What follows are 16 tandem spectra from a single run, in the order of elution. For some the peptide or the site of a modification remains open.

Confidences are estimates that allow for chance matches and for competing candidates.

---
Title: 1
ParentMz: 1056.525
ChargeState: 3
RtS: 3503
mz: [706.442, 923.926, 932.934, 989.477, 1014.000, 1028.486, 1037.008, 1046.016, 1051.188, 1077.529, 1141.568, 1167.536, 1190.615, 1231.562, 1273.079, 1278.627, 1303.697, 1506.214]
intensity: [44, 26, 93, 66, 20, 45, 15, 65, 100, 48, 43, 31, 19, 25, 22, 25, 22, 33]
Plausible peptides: {"(tmtpro)-NTDYTELHQQNTDLIY(ph)QTGPK(tmtpro)": "90%"}
Mods: a TMTpro tag on the N-terminus, phosphorylation on Y16 and a TMTpro tag on K21; From protein: Golgin subfamily A member 5 (GOLGA5, Q8TBA6); Organism: Homo sapiens
Assigned peaks:
y4	706.442
b13-H2O++	923.926
b13++	932.934
b14++	989.477
y14++	1014.000
b6	1028.486
b15-H2O++	1037.008
b15++	1046.016
y6	1077.529
b7	1141.568
b16++	1167.536
y7	1190.615
b17++	1231.562
b18-H2O++	1273.079
b8	1278.627
y8	1303.697

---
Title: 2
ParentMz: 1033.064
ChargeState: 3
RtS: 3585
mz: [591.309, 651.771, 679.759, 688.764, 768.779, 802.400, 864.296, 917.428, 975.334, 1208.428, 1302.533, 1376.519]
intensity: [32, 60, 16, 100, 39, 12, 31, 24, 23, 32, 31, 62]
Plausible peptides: {"(tmtpro)-DGGGPGGDY(ph)AAMGAC(cam)PASEQGY(ph)EEMR": "90%"}
Mods: a TMTpro tag on the N-terminus, phosphorylation on Y9, carbamidomethylation on C15 and phosphorylation on Y22; From protein: Receptor tyrosine-protein kinase erbB-3 (ERBB3, P21860); Organism: Homo sapiens
Assigned peaks:
b4	591.309
y11-H2O++	679.759
y11++	688.764
y12++	768.779
b7	802.400
y6	864.296
b8	917.428
y7-NH3	975.334
y9	1208.428
b11	1302.533
y11	1376.519

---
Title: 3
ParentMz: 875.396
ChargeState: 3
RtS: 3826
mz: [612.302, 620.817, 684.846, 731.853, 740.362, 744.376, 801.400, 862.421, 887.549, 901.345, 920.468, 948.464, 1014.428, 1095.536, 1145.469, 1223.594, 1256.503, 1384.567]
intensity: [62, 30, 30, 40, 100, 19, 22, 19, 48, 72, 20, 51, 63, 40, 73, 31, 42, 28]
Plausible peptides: {"(tmtpro)-HGMNGFFQQQMIY(ph)DSPPSR": "90%"}
Mods: a TMTpro tag on the N-terminus and phosphorylation on Y13; From protein: GRB2-associated-binding protein 1 (GAB1, Q13480); Organism: Homo sapiens
Assigned peaks:
b8++	612.302
b10-NH3++	731.853
b10++	740.362
b4	744.376
b5	801.400
b12++	862.421
y7	901.345
a6	920.468
b6	948.464
y8	1014.428
b7	1095.536
y9	1145.469
b8	1223.594
y10-NH3	1256.503
y11-NH3	1384.567

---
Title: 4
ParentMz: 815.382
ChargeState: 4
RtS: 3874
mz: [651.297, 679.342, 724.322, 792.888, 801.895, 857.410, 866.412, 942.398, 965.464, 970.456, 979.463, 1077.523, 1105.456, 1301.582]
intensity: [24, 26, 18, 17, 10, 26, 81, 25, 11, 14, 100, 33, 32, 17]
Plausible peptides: {"(tmtpro)-AELSY(ph)RGPVSGTEPEPVYSMEAADYR": "90%"}
Mods: a TMTpro tag on the N-terminus and phosphorylation on Y5; From protein: Src substrate cortactin (CTTN, Q14247); Organism: Homo sapiens
Assigned peaks:
y11++	651.297
b9++	679.342
y6	724.322
b12-H2O++	792.888
b12++	801.895
b13-H2O++	857.410
b13++	866.412
y8	942.398
b15-H2O++	970.456
b15++	979.463
b17++	1077.523
y9	1105.456
y11	1301.582

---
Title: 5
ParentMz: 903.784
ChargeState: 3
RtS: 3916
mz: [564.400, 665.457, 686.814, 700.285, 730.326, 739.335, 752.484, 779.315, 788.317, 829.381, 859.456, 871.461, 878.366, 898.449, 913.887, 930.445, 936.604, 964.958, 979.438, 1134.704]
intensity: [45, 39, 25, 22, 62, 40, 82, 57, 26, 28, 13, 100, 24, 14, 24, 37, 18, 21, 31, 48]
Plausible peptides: {"(tmtpro)-SGRDY(ph)STVSAS(ph)PTALSTLK(tmtpro)": "40%", "(tmtpro)-SGRDYSTVS(ph)AS(ph)PTALSTLK(tmtpro)": "10%", "(tmtpro)-S(ph)GRDYSTVSAS(ph)PTALSTLK(tmtpro)": "5%", "(tmtpro)-SGRDYS(ph)TVSAS(ph)PTALSTLK(tmtpro)": "5%"}
Assigned peaks, taking the likeliest candidate:
y2	564.400
y3	665.457
b11-H3PO4++	739.335
y4	752.484
b11-H2O++	779.315
b11++	788.317
b13-H2O++	878.366
b14-H2O++	913.887
b15-H3PO4++	930.445
y6	936.604
b15++	979.438
y8	1134.704

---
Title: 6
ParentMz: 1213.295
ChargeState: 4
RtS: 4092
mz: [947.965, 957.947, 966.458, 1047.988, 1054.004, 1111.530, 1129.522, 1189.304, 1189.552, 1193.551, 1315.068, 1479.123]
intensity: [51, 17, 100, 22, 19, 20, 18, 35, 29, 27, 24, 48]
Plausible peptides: {"(tmtpro)-RVPEYYGPYSSQYPDDY(ph)QYYPPGVRPESIC(cam)SMPAYDR": "15%", "(tmtpro)-RVPEYYGPYSSQYPDDYQYY(ph)PPGVRPESIC(cam)SMPAYDR": "5%", "(tmtpro)-RVPEYY(ph)GPYSSQYPDDYQYYPPGVRPESIC(cam)SMPAYDR": "5%", "(tmtpro)-RVPEY(ph)YGPYSSQYPDDYQYYPPGVRPESIC(cam)SMPAYDR": "5%"}
Assigned peaks, taking the likeliest candidate:
b13++	947.965
y17-NH3++	957.947
y17++	966.458
y18++	1047.988
b15++	1054.004
b16++	1111.530
y19++	1129.522
y20++	1193.551
y21++	1315.068

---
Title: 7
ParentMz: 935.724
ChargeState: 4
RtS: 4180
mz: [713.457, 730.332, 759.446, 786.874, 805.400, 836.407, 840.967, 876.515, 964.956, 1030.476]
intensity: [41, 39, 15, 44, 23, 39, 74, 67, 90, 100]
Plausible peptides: {"(tmtpro)-VSGDY(ph)GHPVYIVQEMPPQSPANIYYK(tmtpro)V": "90%"}
Mods: a TMTpro tag on the N-terminus, phosphorylation on Y5 and a TMTpro tag on K26
Assigned peaks:
y3	713.457
b10++	730.332
b11++	786.874
b12++	836.407
y12++	840.967
y4	876.515
b14++	964.956
b15++	1030.476

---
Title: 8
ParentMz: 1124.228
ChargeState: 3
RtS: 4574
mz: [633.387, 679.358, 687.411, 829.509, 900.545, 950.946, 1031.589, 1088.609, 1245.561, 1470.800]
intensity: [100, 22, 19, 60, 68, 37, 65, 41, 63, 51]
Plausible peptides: {"(tmtpro)-TVQPVAMGPDGLPVDASSVSNNY(ph)IQTLGR": "90%"}
Mods: a TMTpro tag on the N-terminus and phosphorylation on Y23; From protein: Catenin delta-1 (CTNND1, O60716); Organism: Homo sapiens
Assigned peaks:
b3	633.387
y6	687.411
b5	829.509
b6	900.545
y17++	950.946
b7	1031.589
b8	1088.609
y10	1245.561
b12	1470.800

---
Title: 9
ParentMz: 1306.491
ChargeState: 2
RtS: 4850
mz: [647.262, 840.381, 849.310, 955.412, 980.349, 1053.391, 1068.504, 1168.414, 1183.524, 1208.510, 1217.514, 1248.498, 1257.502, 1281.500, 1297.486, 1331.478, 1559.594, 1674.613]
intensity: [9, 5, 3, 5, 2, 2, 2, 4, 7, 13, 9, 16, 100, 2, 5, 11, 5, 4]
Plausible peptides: {"(tmtpro)-S(ph)MGYDDLDYGMMSDY(ph)GTAR": "90%"}
Mods: a TMTpro tag on the N-terminus, phosphorylation on S1 and phosphorylation on Y15; From protein: Catenin delta-1 (CTNND1, O60716); Organism: Homo sapiens
Assigned peaks:
b5-H3PO4	840.381
y7	849.310
b6-H3PO4	955.412
y8	980.349
b6	1053.391
b7-H3PO4	1068.504
y10	1168.414
b8-H3PO4	1183.524
prec-H3PO4++	1257.502
b8	1281.500
prec-H2O++	1297.486
y11	1331.478
y13	1559.594
y14	1674.613

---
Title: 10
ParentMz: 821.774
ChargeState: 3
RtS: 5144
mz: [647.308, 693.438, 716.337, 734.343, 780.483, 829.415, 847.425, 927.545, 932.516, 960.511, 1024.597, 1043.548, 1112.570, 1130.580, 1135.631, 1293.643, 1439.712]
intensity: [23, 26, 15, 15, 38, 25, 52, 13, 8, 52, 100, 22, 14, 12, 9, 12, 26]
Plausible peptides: {"(tmtpro)-Y(ph)VSLITSYQPFSLEK(tmtpro)": "99%"}
Mods: a TMTpro tag on the N-terminus, phosphorylation on Y1 and a TMTpro tag on K15; From protein: Interferon gamma receptor 1 (IFNGR1, P15260); Organism: Homo sapiens
Assigned peaks:
b2	647.308
y3	693.438
b3-H2O	716.337
b3	734.343
y4	780.483
b4-H2O	829.415
b4	847.425
y5	927.545
a5	932.516
b5	960.511
y6	1024.597
b6-H2O	1043.548
b7-H2O	1130.580
y7-NH3	1135.631
b8-H2O	1293.643
b9	1439.712

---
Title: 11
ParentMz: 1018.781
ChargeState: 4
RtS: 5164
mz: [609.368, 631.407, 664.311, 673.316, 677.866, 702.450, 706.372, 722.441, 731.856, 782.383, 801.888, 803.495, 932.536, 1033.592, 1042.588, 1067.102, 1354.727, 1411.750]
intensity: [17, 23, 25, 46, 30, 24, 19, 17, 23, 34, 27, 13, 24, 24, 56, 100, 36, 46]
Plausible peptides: {"(tmtpro)-NVIATETSY(ph)VTGSTMPPTTVILGPSQPQSLIVTER": "80%", "(tmtpro)-NVIATETS(ph)YVTGSTMPPTTVILGPSQPQSLIVTER": "5%"}
From protein: Desmoglein-2 (DSG2, Q14126); Organism: Homo sapiens
Assigned peaks, taking the likeliest candidate:
b3	631.407
y12++	677.866
b4	702.450
y13++	706.372
b5	803.495
b6	932.536
b7	1033.592
y9	1042.588
y20++	1067.102
y12	1354.727
y13	1411.750

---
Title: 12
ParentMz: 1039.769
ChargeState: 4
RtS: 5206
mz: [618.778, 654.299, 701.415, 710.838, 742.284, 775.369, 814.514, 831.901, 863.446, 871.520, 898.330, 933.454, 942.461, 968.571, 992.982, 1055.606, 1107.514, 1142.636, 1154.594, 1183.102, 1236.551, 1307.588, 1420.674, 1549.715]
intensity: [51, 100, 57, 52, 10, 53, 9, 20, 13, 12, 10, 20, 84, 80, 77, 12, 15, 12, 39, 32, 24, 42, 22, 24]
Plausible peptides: {"(tmtpro)-LDDQSEDEALELEGPLITPGSGSIY(ph)SSPGLYSK(tmtpro)": "99%"}
Mods: a TMTpro tag on the N-terminus, phosphorylation on Y25 and a TMTpro tag on K33; From protein: Fermitin family homolog 2 (FERMT2, Q96AC1); Organism: Homo sapiens
Assigned peaks:
y3	701.415
b5	863.446
y5	871.520
y15-H2O++	933.454
y15++	942.461
y6	968.571
y16++	992.982
y7	1055.606
b7	1107.514
y8	1142.636
y19++	1154.594
y20++	1183.102
b8	1236.551
b9	1307.588
b10	1420.674
b11	1549.715

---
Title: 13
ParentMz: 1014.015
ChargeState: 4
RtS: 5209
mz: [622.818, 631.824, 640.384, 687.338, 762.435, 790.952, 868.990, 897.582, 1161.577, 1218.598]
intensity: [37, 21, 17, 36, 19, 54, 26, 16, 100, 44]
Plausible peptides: {"(tmtpro)-APPC(cam)SGSSITEIINPNY(ph)MGVGPFGPPMPLHVK(tmtpro)": "55%"}
Assigned peaks:
y9++	640.384
y11++	762.435
y12++	790.952
y14++	868.990
y5	897.582
b9	1161.577
y19++	1218.598

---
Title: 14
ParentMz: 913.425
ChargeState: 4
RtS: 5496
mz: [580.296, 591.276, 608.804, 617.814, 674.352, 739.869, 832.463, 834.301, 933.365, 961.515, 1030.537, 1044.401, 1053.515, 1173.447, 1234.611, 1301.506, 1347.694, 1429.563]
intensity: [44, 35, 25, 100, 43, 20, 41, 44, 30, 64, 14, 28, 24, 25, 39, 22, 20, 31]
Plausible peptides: {"(tmtpro)-VAEDLESEGLMAEEVQAVQQQEVY(ph)GMMPR": "90%"}
Mods: a TMTpro tag on the N-terminus and phosphorylation on Y24; From protein: Spectrin alpha chain, non-erythrocytic 1 (SPTAN1, Q13813); Organism: Homo sapiens
Assigned peaks:
y5	591.276
y6	834.301
y7	933.365
b6	961.515
b7-H2O	1030.537
y8-H2O	1044.401
y9-NH3	1173.447
b9	1234.611
y10-NH3	1301.506
b10	1347.694
y11-NH3	1429.563

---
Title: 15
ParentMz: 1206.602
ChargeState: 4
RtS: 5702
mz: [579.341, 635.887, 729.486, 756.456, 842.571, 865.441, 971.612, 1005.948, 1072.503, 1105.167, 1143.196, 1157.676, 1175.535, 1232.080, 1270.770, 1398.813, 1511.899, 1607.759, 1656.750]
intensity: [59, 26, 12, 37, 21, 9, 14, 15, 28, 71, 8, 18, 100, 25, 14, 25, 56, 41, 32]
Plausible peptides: {"(tmtpro)-IIPTLEEGLQLPS(ph)PTATSQLPLESDAVEC(cam)LNYQHY(ph)K(tmtpro)": "35%", "(tmtpro)-IIPTLEEGLQLPSPTATS(ph)QLPLESDAVEC(cam)LNYQHY(ph)K(tmtpro)": "10%", "(tmtpro)-IIPTLEEGLQLPS(ph)PTATSQLPLESDAVEC(cam)LNY(ph)QHYK(tmtpro)": "10%", "(tmtpro)-IIPTLEEGLQLPSPTAT(ph)SQLPLESDAVEC(cam)LNYQHY(ph)K(tmtpro)": "5%"}
Assigned peaks, taking the likeliest candidate:
b4	729.486
b5	842.571
b6	971.612
y13++	1005.948
y24+++	1072.503
b8	1157.676
y16++	1175.535
y17++	1232.080
b9	1270.770
b10	1398.813
b11	1511.899
y25-H3PO4++	1607.759
y25++	1656.750

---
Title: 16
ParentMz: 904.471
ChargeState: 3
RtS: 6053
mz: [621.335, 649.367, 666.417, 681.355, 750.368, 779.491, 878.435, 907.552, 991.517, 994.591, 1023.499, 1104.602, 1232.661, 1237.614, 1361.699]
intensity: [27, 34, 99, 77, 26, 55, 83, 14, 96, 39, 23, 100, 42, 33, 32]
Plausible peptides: {"(tmtpro)-NMAEQIIQEIY(ph)SQIQSK(tmtpro)": "99%"}
Mods: a TMTpro tag on the N-terminus, phosphorylation on Y11 and a TMTpro tag on K17; From protein: Transketolase (TKT, P29401); Organism: Homo sapiens
Assigned peaks:
b3	621.335
y3	666.417
y4	779.491
b5	878.435
y5	907.552
b6	991.517
y6	994.591
b7	1104.602
b8	1232.661
y7	1237.614
b9	1361.699

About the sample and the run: The origin of the sample is Homo sapiens. Phosphoproteomics study of how lung adenocarcinoma cells with ROS1 fusions adapt their signalling shortly after ALK/ROS1 kinase inhibition, focusing on Mig6 and EGFR feedback. Patient-derived ROS1 fusion cells (Cuto28) were treated with DMSO, afatinib, crizotinib or entrectinib, alone or combined with afatinib, in triplicate. The samples were TMT-multiplexed with a pooled boosting channel and profiled for tyrosine and global phosphorylation. Urea lysis, trypsin digestion, phosphotyrosine immunoprecipitation or global IMAC enrichment after high-pH RP fractionation (12 fractions), TMTpro 16-plex labelling, nanoLC-MS/MS on Q Exactive HF-X with top-20 DDA. The sample: strain: Cuto28 (ROS1 fusion lung adenocarcinoma cell line); material: cells. Protein cleavage by trypsin.